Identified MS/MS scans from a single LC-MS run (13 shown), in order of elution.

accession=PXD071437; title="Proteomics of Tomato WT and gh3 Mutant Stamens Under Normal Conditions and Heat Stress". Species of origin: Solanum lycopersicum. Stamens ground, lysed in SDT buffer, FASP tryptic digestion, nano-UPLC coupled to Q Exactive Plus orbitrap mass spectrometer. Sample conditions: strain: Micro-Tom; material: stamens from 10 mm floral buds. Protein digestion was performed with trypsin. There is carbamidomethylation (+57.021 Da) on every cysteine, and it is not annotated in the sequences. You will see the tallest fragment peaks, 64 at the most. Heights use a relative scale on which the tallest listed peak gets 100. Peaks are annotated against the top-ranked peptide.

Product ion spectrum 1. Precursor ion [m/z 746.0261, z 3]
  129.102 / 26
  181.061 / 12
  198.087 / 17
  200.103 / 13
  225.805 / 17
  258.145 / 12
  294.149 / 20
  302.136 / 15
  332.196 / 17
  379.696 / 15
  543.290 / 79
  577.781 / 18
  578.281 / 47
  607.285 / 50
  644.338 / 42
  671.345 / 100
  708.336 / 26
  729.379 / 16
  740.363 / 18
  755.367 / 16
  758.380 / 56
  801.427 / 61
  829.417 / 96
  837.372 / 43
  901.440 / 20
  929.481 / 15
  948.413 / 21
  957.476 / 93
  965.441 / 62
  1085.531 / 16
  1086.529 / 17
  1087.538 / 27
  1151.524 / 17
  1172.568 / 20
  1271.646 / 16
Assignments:
294.15	y2 +M(ox)K
607.29	y5 +GQQ
708.34	y6 +T
837.37	y7 +E
965.44	y8 +Q
1151.52	y10 +SV
543.29	b5
671.35	b6 +Q
758.38	b7 +S
379.70	b7²⁺
829.42	b8 +A
957.48	b9 +Q
1085.53	b10 +Q
1172.57	b11 +S
1271.65	b12 +V
129.10	y1-H2O
644.34	y6-CH4SO
901.44	y8-CH4SO
948.41	y8-NH3
1087.54	y10-CH4SO
577.78	b11-H2O²⁺
578.28	b11-NH3²⁺
801.43	a8
929.48	a9
740.36	precursor-NH3³⁺
200.10	int AQ
1086.53	b10 M+1
Putative peptide: ARDTVQSAQQSVQETGQQM(ox)K (prob. 0.99)

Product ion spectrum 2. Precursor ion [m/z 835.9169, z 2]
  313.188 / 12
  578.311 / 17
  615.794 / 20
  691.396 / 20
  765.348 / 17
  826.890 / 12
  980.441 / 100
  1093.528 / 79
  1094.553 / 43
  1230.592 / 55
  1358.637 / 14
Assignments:
765.35	y6
980.44	y8 +SQ
1093.53	y9 +I
1230.59	y10 +H
615.79	y10²⁺
1358.64	y11 +Q
313.19	b4
578.31	b6 +QH
691.40	b7 +I
Putative peptide: VAAAQHISQFNEEAR (prob. 0.90)

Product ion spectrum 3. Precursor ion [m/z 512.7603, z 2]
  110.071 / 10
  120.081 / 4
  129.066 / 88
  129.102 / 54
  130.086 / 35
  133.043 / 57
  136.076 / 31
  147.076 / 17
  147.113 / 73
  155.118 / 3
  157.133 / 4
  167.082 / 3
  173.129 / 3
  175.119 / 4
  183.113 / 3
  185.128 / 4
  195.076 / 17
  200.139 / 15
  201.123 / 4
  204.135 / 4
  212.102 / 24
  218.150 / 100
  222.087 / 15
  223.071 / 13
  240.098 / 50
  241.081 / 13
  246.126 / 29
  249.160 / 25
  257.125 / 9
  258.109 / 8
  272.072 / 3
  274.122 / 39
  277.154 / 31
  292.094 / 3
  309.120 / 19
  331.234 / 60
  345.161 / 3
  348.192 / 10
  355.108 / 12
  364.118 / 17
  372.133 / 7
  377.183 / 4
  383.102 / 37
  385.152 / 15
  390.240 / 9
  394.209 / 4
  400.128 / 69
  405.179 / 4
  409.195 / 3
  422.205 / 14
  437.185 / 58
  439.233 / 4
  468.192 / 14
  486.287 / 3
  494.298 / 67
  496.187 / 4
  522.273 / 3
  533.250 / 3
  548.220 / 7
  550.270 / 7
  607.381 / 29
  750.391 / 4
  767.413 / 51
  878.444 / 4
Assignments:
147.11	y1 +K
218.15	y2 +A
331.23	y3 +L
494.30	y4 +Y
607.38	y5 +L
767.41	y6 +C
258.11	b2 +EQ
129.10	y1-H2O
130.09	y1-NH3
200.14	y2-H2O
201.12	y2-NH3
750.39	y6-NH3
878.44	y7-NH3
240.10	b2-H2O
241.08	b2-NH3
400.13	b3-H2O
157.13	int LA-CO
185.13	int LA
246.13	int CL-CO
249.16	int LY-CO
274.12	int CL
277.15	int LY
348.19	int YLA
390.24	int LYL
437.19	int CLY
550.27	int CLYL
133.04	C(cam) immonium
136.08	Y immonium
Putative peptide: EQCLYLAK (prob. 0.99)

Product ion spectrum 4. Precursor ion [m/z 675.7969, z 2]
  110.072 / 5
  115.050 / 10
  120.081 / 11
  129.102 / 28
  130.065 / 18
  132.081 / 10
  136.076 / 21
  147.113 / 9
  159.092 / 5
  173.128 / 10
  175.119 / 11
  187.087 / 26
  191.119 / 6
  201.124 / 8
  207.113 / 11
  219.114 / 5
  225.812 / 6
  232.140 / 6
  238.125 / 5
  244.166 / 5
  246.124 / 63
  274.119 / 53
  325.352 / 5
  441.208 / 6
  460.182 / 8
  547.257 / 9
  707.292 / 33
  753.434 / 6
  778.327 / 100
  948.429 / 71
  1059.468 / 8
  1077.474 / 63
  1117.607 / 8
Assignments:
175.12	y1 +R
232.14	y2 +G
547.26	y5 +NSN
707.29	y6 +C
778.33	y7 +A
948.43	y9 +GI
1077.47	y10 +E
274.12	b2 +SW
460.18	b4 +EG
1059.47	y10-H2O
246.12	a2
159.09	W immonium
Putative peptide: SWEGIACNSNGR (prob. 0.99)

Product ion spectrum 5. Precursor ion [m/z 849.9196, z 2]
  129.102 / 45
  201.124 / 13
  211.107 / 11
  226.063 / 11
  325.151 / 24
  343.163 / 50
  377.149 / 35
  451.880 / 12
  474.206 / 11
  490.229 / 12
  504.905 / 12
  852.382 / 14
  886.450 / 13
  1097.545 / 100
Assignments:
886.45	y8
1097.55	y10 +PN
343.16	b3 +EVN
474.21	b4 +M
129.10	y1-H2O
211.11	b2-H2O
325.15	b3-H2O
201.12	a2
Putative peptide: EVNMKPNPDEVAEVK (prob. 0.90)

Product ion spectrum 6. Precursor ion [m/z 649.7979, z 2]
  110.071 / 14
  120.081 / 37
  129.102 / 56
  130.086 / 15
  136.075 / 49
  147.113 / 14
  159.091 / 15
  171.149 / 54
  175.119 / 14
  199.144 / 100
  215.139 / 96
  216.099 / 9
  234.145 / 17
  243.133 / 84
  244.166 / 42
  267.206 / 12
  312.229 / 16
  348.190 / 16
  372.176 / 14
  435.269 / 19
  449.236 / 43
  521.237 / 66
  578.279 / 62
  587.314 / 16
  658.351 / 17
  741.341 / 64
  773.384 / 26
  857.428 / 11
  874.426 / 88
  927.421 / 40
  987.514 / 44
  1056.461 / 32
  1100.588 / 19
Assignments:
147.11	y1 +K
234.15	y2 +S
348.19	y3 +N
449.24	y4 +T
578.28	y5 +E
741.34	y6 +Y
927.42	y7 +W
1056.46	y8 +E
243.13	b2 +LE
372.18	b3 +E
129.10	y1-H2O
130.09	y1-NH3
215.14	a2
216.10	int TN
136.08	Y immonium
159.09	W immonium
Putative peptide: LEEWYETNSK (prob. 0.99)

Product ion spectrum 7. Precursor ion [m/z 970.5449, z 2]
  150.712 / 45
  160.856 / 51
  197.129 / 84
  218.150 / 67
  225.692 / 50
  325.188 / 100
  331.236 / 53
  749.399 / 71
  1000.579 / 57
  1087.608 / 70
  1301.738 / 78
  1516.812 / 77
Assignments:
218.15	y2 +AK
331.24	y3 +L
1000.58	y9
1087.61	y10 +S
1301.74	y12 +TL
1516.81	y14 +SQ
197.13	b2 +VP
325.19	int PVQ
Putative peptide: VPVQSQTLSSNQNLLLAK (prob. 0.90)

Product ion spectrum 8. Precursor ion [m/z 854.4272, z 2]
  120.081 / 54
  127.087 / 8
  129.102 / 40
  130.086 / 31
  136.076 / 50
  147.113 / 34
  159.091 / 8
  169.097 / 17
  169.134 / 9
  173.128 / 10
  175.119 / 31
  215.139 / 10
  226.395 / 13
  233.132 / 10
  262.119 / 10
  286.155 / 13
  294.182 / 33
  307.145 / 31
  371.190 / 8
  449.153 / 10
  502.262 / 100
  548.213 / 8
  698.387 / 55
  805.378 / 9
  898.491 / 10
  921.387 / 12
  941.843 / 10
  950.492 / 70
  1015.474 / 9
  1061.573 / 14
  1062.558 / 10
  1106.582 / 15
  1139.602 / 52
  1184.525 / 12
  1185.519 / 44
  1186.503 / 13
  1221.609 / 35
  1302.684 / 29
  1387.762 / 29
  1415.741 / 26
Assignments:
147.11	y1 +K
502.26	y6
698.39	y8 +PV
898.49	y10 +SL
1061.57	y11 +Y
286.16	b2 +VW
548.21	b4 +M(ox)D
129.10	y1-H2O
130.09	y1-NH3
294.18	int PVP
136.08	Y immonium
159.09	W immonium
Putative peptide: VWM(ox)DVYSLPVPGSGGK (prob. 0.90)

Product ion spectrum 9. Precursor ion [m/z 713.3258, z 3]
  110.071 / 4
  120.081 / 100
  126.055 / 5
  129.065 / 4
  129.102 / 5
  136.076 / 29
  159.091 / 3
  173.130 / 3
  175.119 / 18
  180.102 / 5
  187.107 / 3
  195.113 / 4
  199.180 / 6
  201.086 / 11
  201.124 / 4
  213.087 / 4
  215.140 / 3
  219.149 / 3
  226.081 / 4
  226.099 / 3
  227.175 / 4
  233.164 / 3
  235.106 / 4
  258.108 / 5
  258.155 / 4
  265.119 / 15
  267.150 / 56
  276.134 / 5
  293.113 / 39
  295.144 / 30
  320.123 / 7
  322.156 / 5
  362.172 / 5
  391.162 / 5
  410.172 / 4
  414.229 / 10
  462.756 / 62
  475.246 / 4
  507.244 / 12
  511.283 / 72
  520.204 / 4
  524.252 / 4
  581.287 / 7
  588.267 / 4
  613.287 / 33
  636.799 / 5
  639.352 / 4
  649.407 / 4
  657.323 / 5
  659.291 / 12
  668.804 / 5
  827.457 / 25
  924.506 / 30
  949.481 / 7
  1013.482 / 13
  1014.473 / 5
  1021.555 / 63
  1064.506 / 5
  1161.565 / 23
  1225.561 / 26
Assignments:
175.12	y1 +R
322.16	y2 +M(ox)
226.10	y3²⁺ +E
659.29	y5 +AH
1013.48	y9
507.24	y9²⁺
1225.56	y11 +PD
613.29	y11²⁺
295.14	b2 +FF
258.16	y2-CH4SO
949.48	y9-CH4SO
475.25	y9-CH4SO²⁺
1064.51	y10-CH4SO
1161.57	y11-CH4SO
581.29	y11-CH4SO²⁺
668.80	y12-H2O²⁺
267.15	a2
258.11	int GAE
276.13	int FGA
320.12	int DFG
362.17	int FVD
391.16	int DFGA
110.07	H immonium
120.08	F immonium
Putative peptide: FFVDFGAEPDGPSLAHEM(ox)R (prob. 0.90)

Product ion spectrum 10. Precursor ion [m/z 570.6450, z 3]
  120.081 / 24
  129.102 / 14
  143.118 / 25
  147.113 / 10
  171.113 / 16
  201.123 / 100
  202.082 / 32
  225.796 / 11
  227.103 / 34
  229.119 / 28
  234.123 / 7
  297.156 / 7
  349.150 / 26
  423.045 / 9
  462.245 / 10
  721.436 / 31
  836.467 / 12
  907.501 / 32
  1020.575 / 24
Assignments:
147.11	y1 +K
721.44	y7
836.47	y8 +D
907.50	y9 +A
1020.58	y10 +L
229.12	b2 +DL
129.10	y1-H2O
201.12	a2
202.08	int SN
349.15	int SNF
462.25	int PVHGA
120.08	F immonium
Putative peptide: DLISNFLADPVHGAIK (prob. 0.90)

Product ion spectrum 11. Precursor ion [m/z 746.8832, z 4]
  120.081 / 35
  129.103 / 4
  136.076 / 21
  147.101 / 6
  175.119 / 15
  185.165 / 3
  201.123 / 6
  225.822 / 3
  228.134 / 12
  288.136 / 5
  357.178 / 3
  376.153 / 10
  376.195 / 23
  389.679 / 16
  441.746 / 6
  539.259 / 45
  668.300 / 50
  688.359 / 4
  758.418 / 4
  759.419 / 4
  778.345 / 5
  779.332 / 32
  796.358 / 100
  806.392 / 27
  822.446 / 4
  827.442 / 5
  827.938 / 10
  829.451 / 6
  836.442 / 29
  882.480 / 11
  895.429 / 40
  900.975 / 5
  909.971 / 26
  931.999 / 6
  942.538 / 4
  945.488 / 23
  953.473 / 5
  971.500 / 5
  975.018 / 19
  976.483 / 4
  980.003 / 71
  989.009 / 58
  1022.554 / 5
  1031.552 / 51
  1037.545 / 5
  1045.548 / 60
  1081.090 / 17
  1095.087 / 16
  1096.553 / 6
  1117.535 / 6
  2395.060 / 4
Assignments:
175.12	y1 +R
376.20	y3 +SN
539.26	y4 +Y
668.30	y5 +E
796.36	y6 +Q
895.43	y7 +V
976.48	b8
836.44	b14²⁺
909.97	b15²⁺ +F
945.49	b16²⁺ +A
989.01	b17²⁺ +S
1045.55	b18²⁺ +L
1095.09	b19²⁺ +V
778.35	y6-H2O
779.33	y6-NH3
389.68	y6-H2O²⁺
827.44	b14-H2O²⁺
900.98	b15-H2O²⁺
980.00	b17-H2O²⁺
201.12	int SL
228.13	int VQ
357.18	int VQE
120.08	F immonium
136.08	Y immonium
Putative peptide: EYERPSTLLERPSLFASLVQEYSNR (prob. 0.90)

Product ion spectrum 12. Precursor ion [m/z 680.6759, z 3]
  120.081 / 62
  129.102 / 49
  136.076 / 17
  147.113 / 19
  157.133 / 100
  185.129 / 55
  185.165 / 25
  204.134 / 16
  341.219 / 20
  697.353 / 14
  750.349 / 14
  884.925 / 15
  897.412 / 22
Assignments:
147.11	y1 +K
204.13	y2 +G
750.35	y7
897.41	y8 +F
884.93	y16²⁺
185.13	b2 +AL
129.10	y1-H2O
157.13	a2
120.08	F immonium
Putative peptide: ALSPGEVFDKVFTAMNEGK (prob. 0.90)

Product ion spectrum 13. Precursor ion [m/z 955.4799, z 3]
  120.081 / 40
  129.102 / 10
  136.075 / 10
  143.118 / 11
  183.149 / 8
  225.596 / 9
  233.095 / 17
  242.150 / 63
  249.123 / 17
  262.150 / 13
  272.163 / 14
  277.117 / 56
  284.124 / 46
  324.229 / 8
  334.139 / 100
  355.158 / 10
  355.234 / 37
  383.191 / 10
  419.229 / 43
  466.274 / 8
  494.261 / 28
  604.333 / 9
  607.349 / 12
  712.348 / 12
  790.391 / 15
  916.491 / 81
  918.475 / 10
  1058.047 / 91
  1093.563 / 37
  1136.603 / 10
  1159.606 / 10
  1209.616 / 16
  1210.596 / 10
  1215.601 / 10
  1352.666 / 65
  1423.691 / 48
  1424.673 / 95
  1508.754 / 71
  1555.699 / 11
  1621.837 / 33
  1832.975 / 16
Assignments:
604.33	y5
790.39	y7 +AD
1136.60	y10 +AFK
1352.67	y12 +SE
1508.75	y14 +GV
1621.84	y15 +L
916.49	y17²⁺ +PI
1058.05	y20²⁺ +PAD
1093.56	y21²⁺ +A
1209.62	y23²⁺ +TM
277.12	b2 +FE
334.14	b3 +G
129.10	y1-H2O
249.12	a2
233.10	int TM
284.12	int PAD
324.23	int PIL
355.16	int APAD
494.26	int PADPI
120.08	F immonium
Putative peptide: FEGITMAPADPILGVSEAFKADTNELK (prob. 0.99)